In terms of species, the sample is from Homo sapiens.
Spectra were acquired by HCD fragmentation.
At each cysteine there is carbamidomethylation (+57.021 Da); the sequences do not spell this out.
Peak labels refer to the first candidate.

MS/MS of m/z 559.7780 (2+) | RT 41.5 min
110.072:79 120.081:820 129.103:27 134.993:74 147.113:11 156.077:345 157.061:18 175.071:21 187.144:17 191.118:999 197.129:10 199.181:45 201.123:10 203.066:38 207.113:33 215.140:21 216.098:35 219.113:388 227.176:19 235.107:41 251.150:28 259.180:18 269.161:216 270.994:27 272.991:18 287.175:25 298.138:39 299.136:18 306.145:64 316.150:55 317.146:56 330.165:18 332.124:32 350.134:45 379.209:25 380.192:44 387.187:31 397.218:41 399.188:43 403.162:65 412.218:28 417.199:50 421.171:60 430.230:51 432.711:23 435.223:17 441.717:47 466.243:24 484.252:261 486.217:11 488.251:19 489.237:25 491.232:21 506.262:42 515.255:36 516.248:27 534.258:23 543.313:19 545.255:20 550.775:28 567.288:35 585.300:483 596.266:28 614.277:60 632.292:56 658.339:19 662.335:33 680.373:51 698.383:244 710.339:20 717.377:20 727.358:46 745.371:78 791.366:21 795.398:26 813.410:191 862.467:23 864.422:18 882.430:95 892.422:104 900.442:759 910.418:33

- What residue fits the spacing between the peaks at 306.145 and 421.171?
  Gap 115.026: aspartate (D), residue mass 115.027.

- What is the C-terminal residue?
  H (histidine).

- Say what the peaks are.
  y1 +H = 156.077, y2 +L = 269.161, y3 +Q = 397.218, y4 +S = 484.252, y5 +T = 585.300, y6 +L = 698.383, y7 +D = 813.410, y8 +S = 900.442, b2 +AF = 219.113, b3 +S = 306.145, b4 +D = 421.171, b5 +L = 534.258, y2-H2O = 251.150, y3-H2O = 379.209, y3-NH3 = 380.192, y4-H2O = 466.243, y5-H2O = 567.288, y6-H2O = 680.373, y7-H2O = 795.398, y8-H2O = 882.430, y8-H2O++ = 441.717, y9-H2O++ = 515.255, b4-H2O = 403.162, b5-H2O = 516.248, a2 = 191.118, a5 = 506.262, precursor-H2O++ = 550.775, internal SD-CO = 175.071, internal LT-CO = 187.144, internal LT-H2O = 197.129, internal SD = 203.066, internal FS-CO = 207.113, internal LT = 215.140, internal SQ = 216.098, internal FS = 235.107, internal SDL-H2O = 298.138, internal TSQ-H2O = 299.136, internal SDL = 316.150, internal TSQ = 317.146, internal DLT = 330.165, internal FSD-H2O = 332.124, internal FSD = 350.134, internal SDLT = 417.199, internal LTSQ = 430.230, imm H = 110.072, imm F = 120.081

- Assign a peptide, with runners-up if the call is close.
    AFSDLTSQLH	very high